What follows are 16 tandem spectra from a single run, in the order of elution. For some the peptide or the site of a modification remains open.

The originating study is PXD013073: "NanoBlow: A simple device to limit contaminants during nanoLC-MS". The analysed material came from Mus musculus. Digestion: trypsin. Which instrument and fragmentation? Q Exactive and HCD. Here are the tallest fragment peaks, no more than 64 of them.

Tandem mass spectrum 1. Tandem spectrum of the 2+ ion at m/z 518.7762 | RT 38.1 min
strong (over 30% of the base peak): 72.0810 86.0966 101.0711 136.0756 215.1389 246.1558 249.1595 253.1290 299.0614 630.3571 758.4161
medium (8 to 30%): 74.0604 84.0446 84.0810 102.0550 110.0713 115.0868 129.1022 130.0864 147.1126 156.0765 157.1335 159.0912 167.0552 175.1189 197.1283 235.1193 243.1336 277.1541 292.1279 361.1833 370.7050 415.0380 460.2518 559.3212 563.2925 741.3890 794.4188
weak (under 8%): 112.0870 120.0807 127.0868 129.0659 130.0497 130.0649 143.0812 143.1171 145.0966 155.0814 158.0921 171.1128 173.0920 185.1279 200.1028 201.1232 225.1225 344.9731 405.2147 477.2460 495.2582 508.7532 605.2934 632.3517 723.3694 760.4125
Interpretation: ELATQQLPH
P(correct): 65%
Alternative assignments: another sequence or form (35%)
Labelled peaks: 74.0604: imm T, 84.0446: imm E-H2O, 86.0966: imm L/I, 101.0711: imm Q, 102.0550: a1, 110.0713: imm H, 156.0765: y1, 215.1389: a2, 225.1225: b2-H2O, 235.1193: y2-H2O, 243.1336: b2, 253.1290: y2, 477.2460: y4-NH3, 794.4188: y7

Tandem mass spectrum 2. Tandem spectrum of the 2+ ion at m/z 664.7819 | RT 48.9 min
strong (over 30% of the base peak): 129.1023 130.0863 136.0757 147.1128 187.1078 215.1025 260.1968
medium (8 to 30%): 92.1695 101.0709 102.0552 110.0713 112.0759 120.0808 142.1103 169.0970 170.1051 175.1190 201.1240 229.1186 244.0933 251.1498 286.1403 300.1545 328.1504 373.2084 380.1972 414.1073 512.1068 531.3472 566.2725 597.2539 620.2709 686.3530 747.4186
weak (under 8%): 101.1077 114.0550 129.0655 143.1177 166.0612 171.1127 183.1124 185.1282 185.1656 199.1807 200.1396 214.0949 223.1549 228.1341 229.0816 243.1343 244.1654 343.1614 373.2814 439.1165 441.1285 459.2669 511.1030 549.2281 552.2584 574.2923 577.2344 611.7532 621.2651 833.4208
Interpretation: DVAGDASESALLK and an iron(III) ion in place of three protons (+52.911 Da), position not fixed by the fragments
P(correct): 90%
Taxon: Mus musculus
Labelled peaks: 101.0709: internal-AG-CO, 101.1077: imm K, 102.0552: imm E, 129.0655: internal-AG, 129.1023: y1-H2O, 130.0863: y1-NH3, 143.1177: internal-VA-CO, 147.1128: y1, 171.1127: internal-VA, 185.1282: internal-AL, 187.1078: a2, 215.1025: b2, 228.1341: internal-VAG, 260.1968: y2, 286.1403: b3, 343.1614: b4, 373.2814: y3, 511.1030: b5, 531.3472: y5, 747.4186: y7

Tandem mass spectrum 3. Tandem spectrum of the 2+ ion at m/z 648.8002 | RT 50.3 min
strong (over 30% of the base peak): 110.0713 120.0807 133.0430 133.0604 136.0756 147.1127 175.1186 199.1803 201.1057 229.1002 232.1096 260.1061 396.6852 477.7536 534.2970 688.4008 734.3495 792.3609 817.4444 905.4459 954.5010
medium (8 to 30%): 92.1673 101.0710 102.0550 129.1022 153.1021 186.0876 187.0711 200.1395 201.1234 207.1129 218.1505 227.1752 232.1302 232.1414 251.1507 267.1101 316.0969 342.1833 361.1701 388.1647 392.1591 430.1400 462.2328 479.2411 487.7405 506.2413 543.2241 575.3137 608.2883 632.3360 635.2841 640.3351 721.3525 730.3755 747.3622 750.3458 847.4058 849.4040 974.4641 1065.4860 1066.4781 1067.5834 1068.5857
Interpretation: GHDSPINAIC(cam)VN
P(correct): 60%
Alternative assignments: another sequence or form (40%)
Labelled peaks: 110.0713: imm H, 133.0430: imm C(cam), 133.0604: y1, 232.1302: y2, 361.1701: b7^2, 392.1591: y3, 396.6852: b8^2, 792.3609: b8, 905.4459: b9, 1065.4860: b10

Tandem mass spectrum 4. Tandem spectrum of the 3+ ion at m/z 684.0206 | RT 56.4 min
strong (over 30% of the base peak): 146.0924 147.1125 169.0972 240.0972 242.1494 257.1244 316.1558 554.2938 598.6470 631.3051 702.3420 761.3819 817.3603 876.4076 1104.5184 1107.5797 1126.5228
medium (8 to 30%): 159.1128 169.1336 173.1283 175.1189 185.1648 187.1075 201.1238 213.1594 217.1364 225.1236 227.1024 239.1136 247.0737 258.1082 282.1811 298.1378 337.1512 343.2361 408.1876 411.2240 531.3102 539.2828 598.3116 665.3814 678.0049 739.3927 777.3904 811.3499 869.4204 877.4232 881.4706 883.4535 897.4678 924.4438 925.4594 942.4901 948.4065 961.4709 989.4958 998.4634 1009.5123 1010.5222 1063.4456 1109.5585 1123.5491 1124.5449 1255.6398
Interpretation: QQPALEQFPEAAAHSTPVK at M+1
P(correct): 90%
Bond coverage: 7 of 18
Labelled peaks: 147.1125: y1, 239.1136: b2-H2O, 240.0972: b2-NH3, 257.1244: b2, 282.1811: internal-PAL, 298.1378: internal-PEA, 337.1512: b3-NH3, 343.2361: y3, 408.1876: b4-NH3, 411.2240: internal-PALE, 531.3102: y5, 539.2828: internal-PALEQ, 554.2938: y11^2, 598.3116: y17^3, 598.6470: y17^3 M+1, 678.0049: parent-NH3^3, 777.3904: b7-H2O, 881.4706: y9, 924.4438: b8-H2O, 1010.5222: y10, 1107.5797: y11

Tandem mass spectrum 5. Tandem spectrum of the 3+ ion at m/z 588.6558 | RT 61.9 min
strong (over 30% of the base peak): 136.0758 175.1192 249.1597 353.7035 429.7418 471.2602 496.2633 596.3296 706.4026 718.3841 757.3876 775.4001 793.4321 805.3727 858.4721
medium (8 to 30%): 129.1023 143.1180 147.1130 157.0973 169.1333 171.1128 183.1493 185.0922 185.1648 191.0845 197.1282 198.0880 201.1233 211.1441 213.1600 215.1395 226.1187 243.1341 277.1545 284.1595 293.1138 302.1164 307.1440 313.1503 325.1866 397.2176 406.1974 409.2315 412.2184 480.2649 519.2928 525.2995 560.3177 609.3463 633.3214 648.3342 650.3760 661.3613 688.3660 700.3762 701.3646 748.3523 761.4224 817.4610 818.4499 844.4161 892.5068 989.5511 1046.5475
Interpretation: ISEKKMSTPIEVLC(cam)K at M+1
P(correct): 99%
Bond coverage: 9 of 14 | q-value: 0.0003
Labelled peaks: 129.1023: y1-H2O, 147.1130: y1, 201.1233: b2, 307.1440: y2, 429.7418: y7^2, 471.2602: y8-H2O^2, 480.2649: y8^2, 519.2928: y4, 648.3342: y5, 700.3762: b6-NH3, 761.4224: y6, 858.4721: y7, 1046.5475: y9
Likely interfering peptide: SPQVLYSPVSPLSPHR (3+), giving 175.1192: y1, 185.0922: b2, 313.1503: b3, 409.2315: y3, 412.2184: b4, 496.2633: y4, 525.2995: b5, 609.3463: y5, 688.3660: b6, 706.4026: y6, 775.4001: b7, 793.4321: y7, 989.5511: y9

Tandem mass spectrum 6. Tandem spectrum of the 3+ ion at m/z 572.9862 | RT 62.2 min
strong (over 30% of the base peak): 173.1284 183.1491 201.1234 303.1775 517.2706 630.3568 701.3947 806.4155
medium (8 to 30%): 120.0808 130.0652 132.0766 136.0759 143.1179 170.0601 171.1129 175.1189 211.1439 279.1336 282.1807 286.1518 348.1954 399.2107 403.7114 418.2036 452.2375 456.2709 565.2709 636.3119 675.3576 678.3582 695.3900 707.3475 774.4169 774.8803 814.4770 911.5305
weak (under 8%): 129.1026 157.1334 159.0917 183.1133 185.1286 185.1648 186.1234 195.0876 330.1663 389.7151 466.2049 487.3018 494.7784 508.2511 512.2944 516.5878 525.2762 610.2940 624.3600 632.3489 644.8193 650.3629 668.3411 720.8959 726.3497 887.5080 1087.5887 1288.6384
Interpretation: VAAGHELQPLAIVDQR
P(correct): 99%
Bond coverage: 11 of 15 | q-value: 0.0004 | Taxon: Mus musculus
Labelled peaks: 143.1179: a2, 157.1334: internal-LA-CO, 171.1129: b2, 175.1189: y1, 183.1491: internal-PL-CO, 185.1286: internal-LA, 195.0876: internal-GH, 211.1439: internal-PL, 282.1807: internal-PLA, 286.1518: y2-NH3, 303.1775: y2, 403.7114: b8^2, 418.2036: y3, 452.2375: b9^2, 456.2709: y8^2, 508.2511: internal-HELQ, 517.2706: y4, 565.2709: b6, 630.3568: y5, 650.3629: a7, 678.3582: b7, 701.3947: y6, 806.4155: b8, 814.4770: y7, 911.5305: y8, 1087.5887: b11

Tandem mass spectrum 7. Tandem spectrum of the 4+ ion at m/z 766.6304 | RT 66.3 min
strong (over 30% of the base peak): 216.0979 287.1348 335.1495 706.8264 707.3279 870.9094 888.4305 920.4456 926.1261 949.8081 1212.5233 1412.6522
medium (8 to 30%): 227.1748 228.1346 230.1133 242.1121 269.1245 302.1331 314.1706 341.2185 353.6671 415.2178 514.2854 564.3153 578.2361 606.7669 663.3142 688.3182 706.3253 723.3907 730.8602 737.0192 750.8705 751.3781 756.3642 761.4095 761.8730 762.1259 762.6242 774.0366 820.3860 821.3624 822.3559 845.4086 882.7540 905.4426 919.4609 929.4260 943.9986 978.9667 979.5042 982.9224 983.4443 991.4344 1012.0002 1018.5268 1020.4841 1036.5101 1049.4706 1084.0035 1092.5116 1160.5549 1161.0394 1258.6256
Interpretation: NTALETLHQNSITQVSIYEVDKQDC(cam)R at M+1
P(correct): 45%
Alternative assignments: NTALETLHQN(deam)SITQVSIYEVDKQDC(cam)R (25%); NTALETLHQ(deam)NSITQVSIYEVDKQDC(cam)R (15%)
Taxon: Mus musculus
Labelled peaks (first sequence): 216.0979: b2, 228.1346: internal-QV, 230.1133: internal-TQ, 269.1245: b3-H2O, 287.1348: b3, 314.1706: internal-ALE, 335.1495: y2, 353.6671: y5^2, 415.2178: internal-TALE, 578.2361: y4, 606.7669: y9^2, 663.3142: y10^2, 688.3182: y5-H2O, 706.3253: y5, 706.8264: y11^2, 707.3279: y11^2 M+1, 756.3642: y12^2, 761.8730: parent-H2O^4, 762.1259: parent-NH3^4, 774.0366: y19^3, 820.3860: y13^2, 821.3624: y6, 845.4086: y21^3, 870.9094: y14^2, 888.4305: y22^3, 926.1261: y23^3, 949.8081: y24^3, 1049.4706: y8, 1160.5549: y19^2, 1212.5233: y9, 1258.6256: y21-H2O^2, 1412.6522: y11

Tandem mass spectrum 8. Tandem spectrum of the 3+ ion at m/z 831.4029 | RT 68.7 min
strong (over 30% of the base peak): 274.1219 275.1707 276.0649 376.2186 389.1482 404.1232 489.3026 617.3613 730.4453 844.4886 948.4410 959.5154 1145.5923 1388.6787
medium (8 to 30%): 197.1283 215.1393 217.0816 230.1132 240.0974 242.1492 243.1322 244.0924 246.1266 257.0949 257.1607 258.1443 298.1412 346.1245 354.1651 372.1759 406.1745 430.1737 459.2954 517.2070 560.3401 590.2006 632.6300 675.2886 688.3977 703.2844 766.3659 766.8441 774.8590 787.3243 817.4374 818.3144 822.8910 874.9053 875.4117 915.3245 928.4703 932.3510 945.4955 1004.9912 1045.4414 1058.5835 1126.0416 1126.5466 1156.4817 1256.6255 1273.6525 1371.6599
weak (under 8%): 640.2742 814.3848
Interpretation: QEKMGTVWDEAEQDGIGEEVLK at M+1
P(correct): 40%
Alternative assignments: another sequence or form (60%)
Labelled peaks: 230.1132: a2, 240.0974: b2-H2O, 617.3613: y5, 766.3659: y14^2, 766.8441: b13^2, 844.4886: y8, 959.5154: y9

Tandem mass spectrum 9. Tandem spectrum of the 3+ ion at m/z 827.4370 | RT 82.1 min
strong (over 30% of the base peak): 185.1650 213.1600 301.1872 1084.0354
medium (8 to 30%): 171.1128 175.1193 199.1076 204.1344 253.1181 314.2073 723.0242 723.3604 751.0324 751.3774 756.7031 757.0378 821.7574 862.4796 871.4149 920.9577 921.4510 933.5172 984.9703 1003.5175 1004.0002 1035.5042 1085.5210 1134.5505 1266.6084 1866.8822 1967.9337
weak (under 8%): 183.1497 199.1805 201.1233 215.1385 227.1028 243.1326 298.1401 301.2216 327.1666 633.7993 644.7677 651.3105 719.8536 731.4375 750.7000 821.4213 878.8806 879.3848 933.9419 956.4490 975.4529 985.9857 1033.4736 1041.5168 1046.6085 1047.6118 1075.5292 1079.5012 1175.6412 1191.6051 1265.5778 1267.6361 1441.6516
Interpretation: VLTPTQVMNRPSSISWD(-h2o)GLDPGK
P(correct): 15%
Alternative assignments: VLTPTQVMNRPSSISWDGLD(-h2o)PGK (15%); VLTPTQVMNRPSSIS(-h2o)WDGLDPGK (5%); another sequence or form (65%)
The fragments leave the site open.
Labelled peaks (first sequence): 171.1128: internal-GL, 185.1650: a2, 199.1076: internal-TP, 201.1233: internal-SI, 204.1344: y2, 213.1600: b2, 215.1385: internal-LT, 301.1872: y3, 314.2073: b3, 327.1666: internal-PTQ, 723.0242: y20^3, 723.3604: y20^3 M+1, 756.7031: y21^3, 757.0378: y21^3 M+1, 821.4213: parent-H2O^3, 821.7574: parent-NH3^3, 871.4149: y16^2, 920.9577: y17^2, 921.4510: y17^2 M+1, 956.4490: y9, 1035.5042: y19^2, 1075.5292: y20-NH3^2, 1084.0354: y20^2, 1134.5505: y21^2

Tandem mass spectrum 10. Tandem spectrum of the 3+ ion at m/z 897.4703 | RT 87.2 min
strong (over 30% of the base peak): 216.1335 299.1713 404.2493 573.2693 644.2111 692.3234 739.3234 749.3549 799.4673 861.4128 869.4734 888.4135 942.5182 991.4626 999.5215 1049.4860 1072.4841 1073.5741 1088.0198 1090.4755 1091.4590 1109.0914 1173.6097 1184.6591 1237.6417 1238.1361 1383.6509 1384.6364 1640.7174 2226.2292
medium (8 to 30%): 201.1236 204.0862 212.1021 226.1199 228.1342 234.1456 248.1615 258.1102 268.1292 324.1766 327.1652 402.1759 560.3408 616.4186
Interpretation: SKEEAFDAIC(cam)Q(deam)LIAGKEPANIGVTK
P(correct): 85%
Alternative assignments: another sequence or form (15%)
Bond coverage: 11 of 24 | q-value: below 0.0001 | Taxon: Mus musculus
Labelled peaks: 216.1335: b2, 248.1615: y2, 299.1713: internal-ANI, 327.1652: b3-H2O, 404.2493: y4, 692.3234: b6, 799.4673: y8, 942.5182: y18^2, 991.4626: b9, 1073.5741: y20^2, 1109.0914: y21^2, 1173.6097: y22^2, 1184.6591: y12, 1238.1361: y23^2

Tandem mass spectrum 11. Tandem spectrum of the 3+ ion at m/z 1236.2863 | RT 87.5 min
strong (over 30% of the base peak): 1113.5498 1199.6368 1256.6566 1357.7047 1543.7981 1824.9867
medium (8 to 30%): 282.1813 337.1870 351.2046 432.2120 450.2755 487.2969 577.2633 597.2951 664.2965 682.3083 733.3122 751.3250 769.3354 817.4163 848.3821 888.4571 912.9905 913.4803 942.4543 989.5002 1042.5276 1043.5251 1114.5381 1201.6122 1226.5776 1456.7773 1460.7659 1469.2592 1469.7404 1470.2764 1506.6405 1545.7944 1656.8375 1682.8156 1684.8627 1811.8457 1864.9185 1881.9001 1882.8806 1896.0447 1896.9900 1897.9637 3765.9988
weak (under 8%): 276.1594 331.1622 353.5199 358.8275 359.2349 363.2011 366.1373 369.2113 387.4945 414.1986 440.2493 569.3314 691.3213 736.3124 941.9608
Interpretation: TTAGTYSSPPPASYSTLQAPALSVTGPITANSEQIAR at M+1
P(correct): 55%
Alternative assignments: TTAGTYSSPPPASYSTLQ(deam)APALSVTGPITANSEQIAR (30%); another sequence or form (15%)
The 1 Da shift has two readings: isotope or deamidation.
Taxon: Mus musculus
Labelled peaks (first sequence): 282.1813: internal-PAL, 331.1622: b4, 359.2349: y3, 363.2011: internal-PPPA, 369.2113: internal-PALS, 414.1986: b5-H2O, 432.2120: b5, 487.2969: y4, 569.3314: internal-PALSVT, 577.2633: b6-H2O, 664.2965: b7-H2O, 682.3083: b7, 751.3250: b8-H2O, 769.3354: b8, 817.4163: y7, 848.3821: b9-H2O, 888.4571: y8, 912.9905: y18^2, 989.5002: y9, 1199.6368: y11, 1256.6566: y12, 1357.7047: y13, 1456.7773: y14, 1460.7659: y29-NH3^2, 1469.2592: y29^2, 1543.7981: y15, 1682.8156: b17, 1824.9867: y18, 1881.9001: b19, 1896.0447: y19

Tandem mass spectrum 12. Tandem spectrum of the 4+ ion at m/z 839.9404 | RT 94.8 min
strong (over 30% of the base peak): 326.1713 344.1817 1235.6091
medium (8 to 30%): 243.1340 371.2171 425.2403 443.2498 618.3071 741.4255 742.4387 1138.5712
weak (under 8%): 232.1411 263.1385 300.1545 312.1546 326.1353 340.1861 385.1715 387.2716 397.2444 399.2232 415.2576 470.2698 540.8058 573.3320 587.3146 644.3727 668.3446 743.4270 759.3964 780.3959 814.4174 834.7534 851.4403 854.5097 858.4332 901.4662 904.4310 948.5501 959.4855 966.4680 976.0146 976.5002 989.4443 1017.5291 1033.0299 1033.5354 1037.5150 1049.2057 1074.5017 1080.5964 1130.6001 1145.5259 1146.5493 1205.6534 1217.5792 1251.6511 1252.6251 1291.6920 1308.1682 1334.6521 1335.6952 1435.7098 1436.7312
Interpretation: VLLSLEHGVWAPNLHFHN(deam)PNPEIPALLDGR
P(correct): 35%
Alternative assignments: VLLSLEHGVWAPNLHFHNPNPEIPALLDGR at M+1 (30%); VLLSLEHGVWAPN(deam)LHFHNPNPEIPALLDGR (20%); another sequence or form (15%)
Taxon: Mus musculus
Labelled peaks (first sequence): 232.1411: y2, 340.1861: internal-PEI, 371.2171: y7^2, 399.2232: internal-LLDG, 425.2403: b8^2, 443.2498: internal-LSLE, 540.8058: y10^2, 573.3320: y5, 644.3727: y6, 741.4255: y7, 854.5097: y8, 901.4662: y24^3, 948.5501: b9, 976.0146: b17^2, 1033.5354: b18^2, 1080.5964: y10, 1205.6534: b11, 1291.6920: y12

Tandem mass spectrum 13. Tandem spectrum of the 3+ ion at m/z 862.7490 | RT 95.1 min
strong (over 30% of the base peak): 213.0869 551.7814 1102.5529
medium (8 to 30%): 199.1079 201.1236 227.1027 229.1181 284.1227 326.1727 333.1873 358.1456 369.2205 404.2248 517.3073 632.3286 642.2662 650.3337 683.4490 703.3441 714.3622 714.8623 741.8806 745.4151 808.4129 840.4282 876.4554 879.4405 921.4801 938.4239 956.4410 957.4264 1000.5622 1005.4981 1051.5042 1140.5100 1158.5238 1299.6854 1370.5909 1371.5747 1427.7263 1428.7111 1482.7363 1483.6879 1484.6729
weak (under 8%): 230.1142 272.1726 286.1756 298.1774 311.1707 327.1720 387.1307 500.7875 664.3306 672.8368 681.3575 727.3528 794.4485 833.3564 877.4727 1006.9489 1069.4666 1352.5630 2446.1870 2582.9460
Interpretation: EYYKN(deam)GTVMAPDLPEMLDLAGTR at M+1
P(correct): 90%
Bond coverage: 11 of 22 | Taxon: Mus musculus
Labelled peaks: 199.1079: internal-PE-CO, 201.1236: internal-TV, 213.0869: internal-PD, 227.1027: internal-PE, 229.1181: internal-DL, 230.1142: internal-AGT, 284.1227: b4-NH3^2, 326.1727: internal-PDL, 333.1873: y3, 404.2248: y4, 517.3073: y5, 551.7814: y10^2, 632.3286: y6, 714.3622: y13^2, 714.8623: y13^2 M+1, 745.4151: y7, 876.4554: y8, 938.4239: b8-H2O, 956.4410: b8, 1005.4981: y9, 1069.4666: b9-H2O, 1102.5529: y10, 1140.5100: b10-H2O, 1158.5238: b10, 1352.5630: b12-H2O, 1370.5909: b12, 1427.7263: y13, 1483.6879: b13

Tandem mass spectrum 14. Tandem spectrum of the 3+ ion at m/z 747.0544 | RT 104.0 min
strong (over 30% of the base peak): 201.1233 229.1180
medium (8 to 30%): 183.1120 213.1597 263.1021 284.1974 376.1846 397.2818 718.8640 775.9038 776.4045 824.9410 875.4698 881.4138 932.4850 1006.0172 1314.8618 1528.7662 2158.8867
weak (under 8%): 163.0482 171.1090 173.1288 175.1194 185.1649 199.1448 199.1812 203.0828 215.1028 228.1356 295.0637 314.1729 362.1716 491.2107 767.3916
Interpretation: DLFDVVIVQAEKPNFFNDK at M+1
P(correct): 60%
Alternative assignments: DLFDVVIVQ(deam)AEKPNFFNDK (10%); another sequence or form (30%)
The 1 Da shift has two readings: isotope or deamidation.
Labelled peaks (first sequence): 185.1649: internal-VI-CO, 199.1448: internal-VV, 201.1233: a2, 213.1597: internal-VI, 215.1028: internal-DV, 228.1356: internal-VQ, 229.1180: b2, 263.1021: internal-FD, 314.1729: internal-DVV, 362.1716: internal-FDV, 376.1846: b3, 491.2107: b4, 718.8640: y12^2, 775.9038: b14-H2O^2, 776.4045: b14-NH3^2, 824.9410: y14^2, 881.4138: y7

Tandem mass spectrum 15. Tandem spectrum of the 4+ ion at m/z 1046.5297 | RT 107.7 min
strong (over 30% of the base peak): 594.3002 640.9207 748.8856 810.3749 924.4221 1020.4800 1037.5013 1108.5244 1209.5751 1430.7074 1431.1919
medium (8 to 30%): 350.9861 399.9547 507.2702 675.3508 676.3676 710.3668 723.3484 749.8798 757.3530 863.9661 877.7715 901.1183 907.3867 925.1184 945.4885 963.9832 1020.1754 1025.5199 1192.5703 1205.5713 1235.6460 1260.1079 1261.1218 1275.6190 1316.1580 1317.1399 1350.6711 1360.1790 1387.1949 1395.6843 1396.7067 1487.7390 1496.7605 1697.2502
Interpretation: AALPSHVVTMLDNFPTN(deam)LHPM(ox)SQLSAAITALNSESNFAR
P(correct): 35%
Alternative assignments: AALPSHVVTMLDNFPTNLHPM(ox)SQLSAAITALNSESNFAR at M+1 (30%); AALPSHVVTMLDNFPTNLHPM(ox)SQ(deam)LSAAITALNSESNFAR (15%); another sequence or form (20%)
Labelled peaks (first sequence): 507.2702: y4, 594.3002: y5, 675.3508: b13^2, 676.3676: b7, 723.3484: y6, 748.8856: b14^2, 810.3749: y7, 907.3867: y8-NH3, 924.4221: y8, 1020.4800: y9-NH3, 1037.5013: y9, 1108.5244: y10, 1192.5703: y11-NH3, 1209.5751: y11, 1235.6460: b12, 1260.1079: b23^2, 1360.1790: b25^2, 1387.1949: b26-NH3^2, 1395.6843: b26^2, 1431.1919: b27^2, 1487.7390: b28^2, 1496.7605: b14

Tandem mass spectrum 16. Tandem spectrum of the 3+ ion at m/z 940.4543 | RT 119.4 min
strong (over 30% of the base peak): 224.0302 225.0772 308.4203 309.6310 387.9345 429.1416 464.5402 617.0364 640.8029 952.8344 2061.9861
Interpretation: no peptide assigned